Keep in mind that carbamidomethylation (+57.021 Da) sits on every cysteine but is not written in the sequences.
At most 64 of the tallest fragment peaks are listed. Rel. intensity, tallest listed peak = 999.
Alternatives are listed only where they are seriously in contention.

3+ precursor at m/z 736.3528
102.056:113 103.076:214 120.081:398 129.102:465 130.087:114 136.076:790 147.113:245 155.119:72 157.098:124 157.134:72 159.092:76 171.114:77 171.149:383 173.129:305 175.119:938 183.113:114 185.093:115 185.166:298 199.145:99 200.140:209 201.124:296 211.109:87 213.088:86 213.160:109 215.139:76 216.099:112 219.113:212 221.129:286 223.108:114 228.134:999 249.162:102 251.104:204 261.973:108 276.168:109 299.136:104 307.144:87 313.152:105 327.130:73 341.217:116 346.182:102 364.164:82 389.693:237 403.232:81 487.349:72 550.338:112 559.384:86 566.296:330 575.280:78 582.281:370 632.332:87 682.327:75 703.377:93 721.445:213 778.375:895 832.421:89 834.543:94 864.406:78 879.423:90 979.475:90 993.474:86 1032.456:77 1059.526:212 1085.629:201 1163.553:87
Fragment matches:
m/z 175.119: y1
m/z 403.232: y3
m/z 566.296: y4
m/z 778.375: y6
m/z 389.693: y6^2+
m/z 879.423: y7
m/z 993.474: y8
m/z 228.134: b2
m/z 341.217: b3
m/z 211.109: b2-NH3
m/z 200.140: a2
m/z 313.152: internal-PTN
m/z 136.076: imm Y
Peptide call: LNISPTNMTNQNTPDYIDR (prob. 0.90)
Mods: none
Precursor error: +1.9 ppm
Bonds covered: 8 of 18
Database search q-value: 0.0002
Protein match: Histone deacetylase domain-containing protein (TRIADDRAFT_64072, B3S2E2)
Measured neutral mass: 2206.037 Da

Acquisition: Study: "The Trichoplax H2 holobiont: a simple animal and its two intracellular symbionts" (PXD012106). Organism: Trichoplax sp. H2. Sample conditions: material: whole animals. enzyme=trypsin. The spectra come from Q Exactive, and fragmentation was by HCD.